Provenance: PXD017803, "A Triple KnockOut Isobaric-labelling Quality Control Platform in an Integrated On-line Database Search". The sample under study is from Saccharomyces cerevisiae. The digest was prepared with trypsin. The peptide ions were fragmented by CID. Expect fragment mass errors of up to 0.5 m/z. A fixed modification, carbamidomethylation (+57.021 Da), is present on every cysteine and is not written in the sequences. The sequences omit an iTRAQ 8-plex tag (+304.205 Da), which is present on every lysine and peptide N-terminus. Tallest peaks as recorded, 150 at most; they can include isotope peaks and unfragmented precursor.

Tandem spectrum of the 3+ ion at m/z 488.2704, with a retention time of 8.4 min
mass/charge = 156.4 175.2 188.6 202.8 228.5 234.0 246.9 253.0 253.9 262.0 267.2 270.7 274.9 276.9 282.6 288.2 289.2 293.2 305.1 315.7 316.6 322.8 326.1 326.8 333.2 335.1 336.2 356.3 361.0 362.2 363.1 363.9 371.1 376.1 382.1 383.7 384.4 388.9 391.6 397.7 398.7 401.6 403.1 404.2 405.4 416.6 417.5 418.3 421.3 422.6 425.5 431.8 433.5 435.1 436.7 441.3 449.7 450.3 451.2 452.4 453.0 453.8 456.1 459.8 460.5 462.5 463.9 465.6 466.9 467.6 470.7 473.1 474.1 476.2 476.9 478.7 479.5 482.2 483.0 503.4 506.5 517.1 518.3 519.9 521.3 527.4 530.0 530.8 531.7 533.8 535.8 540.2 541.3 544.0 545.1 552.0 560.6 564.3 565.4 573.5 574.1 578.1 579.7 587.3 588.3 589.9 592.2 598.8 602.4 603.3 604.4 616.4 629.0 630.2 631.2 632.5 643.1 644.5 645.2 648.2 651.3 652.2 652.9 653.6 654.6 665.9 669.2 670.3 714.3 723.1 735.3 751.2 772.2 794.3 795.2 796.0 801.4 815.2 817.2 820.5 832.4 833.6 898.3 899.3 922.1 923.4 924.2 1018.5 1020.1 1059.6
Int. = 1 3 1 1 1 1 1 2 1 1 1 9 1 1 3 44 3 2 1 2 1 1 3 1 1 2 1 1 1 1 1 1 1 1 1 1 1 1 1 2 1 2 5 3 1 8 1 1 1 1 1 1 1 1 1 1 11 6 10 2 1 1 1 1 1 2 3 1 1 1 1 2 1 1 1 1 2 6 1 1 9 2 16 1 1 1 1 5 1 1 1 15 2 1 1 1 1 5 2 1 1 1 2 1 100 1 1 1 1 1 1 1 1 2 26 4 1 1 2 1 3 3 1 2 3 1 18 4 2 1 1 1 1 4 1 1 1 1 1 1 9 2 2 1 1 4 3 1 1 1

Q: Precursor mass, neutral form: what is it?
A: With 1.00728 as the proton mass, (m/z − 1.00728) × 3 = 1461.789 Da.

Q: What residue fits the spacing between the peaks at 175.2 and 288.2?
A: With a residue mass of 113.1, leucine or isoleucine (L/I) matches the gap of 113.0.

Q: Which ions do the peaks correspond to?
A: 175.2 -> y1 +R; 288.2 -> y2 +L; 403.1 -> y3 +D; 540.2 -> y4 +H; 270.7 -> y4++; 669.2 -> y5 +E; 832.4 -> y6 +Y; 416.6 -> y6++; 518.3 -> b2 +VN; 631.2 -> b3 +I; 794.3 -> b4 +Y; 397.7 -> b4++; 923.4 -> b5 +E; 588.3 -> b7++ +HD; 651.3 -> y5-H2O; 326.1 -> y5-H2O++; 541.3 -> y4 isotope; 670.3 -> y5 isotope; 795.2 -> b4 isotope; 833.6 -> y6 isotope; 924.2 -> b5 isotope

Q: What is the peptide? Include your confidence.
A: VNIYEHDLR
Est. probability: 0.99